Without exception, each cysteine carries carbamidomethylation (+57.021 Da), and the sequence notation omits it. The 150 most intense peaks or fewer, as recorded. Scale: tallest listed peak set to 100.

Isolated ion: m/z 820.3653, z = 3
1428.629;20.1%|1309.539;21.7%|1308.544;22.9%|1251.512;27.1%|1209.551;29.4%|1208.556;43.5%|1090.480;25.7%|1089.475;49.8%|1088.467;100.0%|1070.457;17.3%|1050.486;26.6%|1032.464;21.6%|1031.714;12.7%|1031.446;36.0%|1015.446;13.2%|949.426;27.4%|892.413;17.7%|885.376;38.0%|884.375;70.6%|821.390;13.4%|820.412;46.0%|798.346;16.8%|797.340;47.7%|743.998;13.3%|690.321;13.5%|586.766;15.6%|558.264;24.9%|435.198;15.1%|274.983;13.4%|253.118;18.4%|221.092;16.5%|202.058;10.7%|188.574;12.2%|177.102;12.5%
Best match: DYRPTGTTGTTGYGFSGDRDTSF - 0.99
Chemical formula: C105H151N29O40
Matched intensity: 79%
Cleavages seen: 12 of 22
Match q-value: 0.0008
Peptide ends: one end was not made by the enzyme
Labelled peaks: 253.118 [y_2] | 797.340 [y_7] | 884.375 [y_8] | 1031.446 [y_9] | 1088.467 [y_10] | 1251.512 [y_11] | 1308.544 [y_12] | 435.198 [b_3] | 690.321 [b_6] | 892.413 [b_8] | 949.426 [b_9] | 1050.486 [b_10] | 1208.556 [b_12] | 1428.629 [b_14] | 1070.457 [y_10-H2O] | 1032.464 [b_10-H2O] | 221.092 [internal-GY] | 798.346 [y_7 isotope] | 885.376 [y_8 isotope] | 1089.475 [y_10 isotope] | 1090.480 [y_10 2nd isotope] | 1209.551 [b_12 isotope] | 1309.539 [y_12 isotope]

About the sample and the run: Species in the dataset: Ramazzottius varieornatus and Hypsibius exemplaris. Sample conditions: material: storage cells; treatment: starved 48 h. The proteins had been digested by trypsin. These are HCD spectra acquired on Orbitrap Exploris 480.